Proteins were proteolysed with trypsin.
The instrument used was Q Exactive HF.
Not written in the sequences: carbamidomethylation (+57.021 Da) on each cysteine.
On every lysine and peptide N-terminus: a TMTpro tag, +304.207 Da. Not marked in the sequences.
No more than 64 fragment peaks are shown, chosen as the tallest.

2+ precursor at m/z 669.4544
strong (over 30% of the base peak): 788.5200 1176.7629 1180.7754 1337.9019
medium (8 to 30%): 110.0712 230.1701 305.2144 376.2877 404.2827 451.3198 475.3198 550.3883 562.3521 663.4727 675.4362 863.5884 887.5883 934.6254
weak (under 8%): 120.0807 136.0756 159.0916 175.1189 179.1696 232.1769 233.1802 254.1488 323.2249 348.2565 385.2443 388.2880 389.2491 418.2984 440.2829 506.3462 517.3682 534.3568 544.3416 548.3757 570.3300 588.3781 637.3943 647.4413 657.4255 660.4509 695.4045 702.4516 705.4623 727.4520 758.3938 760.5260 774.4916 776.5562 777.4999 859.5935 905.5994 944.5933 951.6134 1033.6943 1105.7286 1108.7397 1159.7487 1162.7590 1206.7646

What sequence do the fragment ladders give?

Precursor m/z 669.4544 at 2+ works out to 1336.894 Da neutral mass.

Starting from water plus a proton (19.018), the y series reads from the C-terminus:
y1 451.3198: +432.3020 = K(+304.21)
y2 550.3883: +99.0685 = V
y3 663.4727: +113.0844 = L/I
y4 776.5562: +113.0835 = L/I
y5 863.5884: +87.0322 = S
y6 934.6254: +71.0370 = A
From the last y ion to the intact peptide (MH+): 403.28 = V with the terminal +304.21

In the b series, reading runs from the N-terminus and begins at a proton (1.007):
b1 404.2827: +403.2754 = V with the terminal +304.21
b2 475.3198: +71.0371 = A
b3 562.3521: +87.0323 = S
b4 675.4362: +113.0841 = L/I
b5 788.5200: +113.0838 = L/I
b6 887.5883: +99.0683 = V
How far from the last b ion to MH+ minus water? 432.30 = K(+304.21)

With a calculated mass of 1336.894 Da, VASLLVK is the matched peptide. The ladders do not distinguish L from I.

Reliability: secure
Matched peaks:
- precursor, 1337.9019
- b(5), 788.5200
- y(1), 451.3198
- b(1), 404.2827
- b(4), 675.4362
- b(6), 887.5883
- y(6), 934.6254
- y(2), 550.3883
- y(3), 663.4727
- b(3), 562.3521
- b(2), 475.3198
- tag ion, 305.2144
- y(5), 863.5884
- a(1), 376.2877
- y(4), 776.5562
- b(4)-H2O, 657.4255
- a(4), 647.4413
- precursor-H2O^2, 660.4509
- a(5), 760.5260
- b(3)-H2O, 544.3416
- int(ASLL), 385.2443
- a(6), 859.5935
- a(3), 534.3568